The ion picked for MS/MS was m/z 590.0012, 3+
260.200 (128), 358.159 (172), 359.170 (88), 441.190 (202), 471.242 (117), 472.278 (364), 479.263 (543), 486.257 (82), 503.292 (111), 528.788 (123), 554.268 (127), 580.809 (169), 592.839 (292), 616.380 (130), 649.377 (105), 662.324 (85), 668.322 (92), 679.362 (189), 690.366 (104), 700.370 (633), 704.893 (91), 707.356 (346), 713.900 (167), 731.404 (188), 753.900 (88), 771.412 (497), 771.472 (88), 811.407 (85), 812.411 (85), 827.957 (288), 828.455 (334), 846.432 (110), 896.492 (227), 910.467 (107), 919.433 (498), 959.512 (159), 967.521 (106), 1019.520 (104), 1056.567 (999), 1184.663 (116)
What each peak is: y4 = 503.292 | y5 +L = 616.380 | y6 +D = 731.404 | y7 +D = 846.432 | y8 +L = 959.512 | y9 +P = 1056.567 | y9++ = 528.788 | y10 +K = 1184.663 | y10++ = 592.839 | y11++ +I = 649.377 | y12++ +E = 713.900 | y13++ +D = 771.412 | y14++ +L = 827.957 | b4 = 471.242 | b12++ = 690.366 | y12-H2O++ = 704.893 | int. LDE = 358.159 | int. DEIK = 486.257 | int. PLDDLN = 668.322 | y14++ isotope = 828.455
Putative peptide: ILDEIKPLDDLNNKK (0.99)
Calculated monoisotopic mass: 1766.9778 Da | Error: +2.2 ppm | Protein match: Sodium channel protein type 1 subunit alpha (SCN1A, P35498) | Protein's organism: Homo sapiens | Stretches of unproven order: N13-K15

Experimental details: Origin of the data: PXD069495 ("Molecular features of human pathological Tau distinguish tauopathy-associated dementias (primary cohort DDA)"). The sample material stems from Homo sapiens. Sample details: material: cerebral cortex; clinical group: Alzheimer disease; extract: sarkosyl-insoluble fraction. The digest was prepared with trypsin. What were the spectra measured on? timsTOF Pro.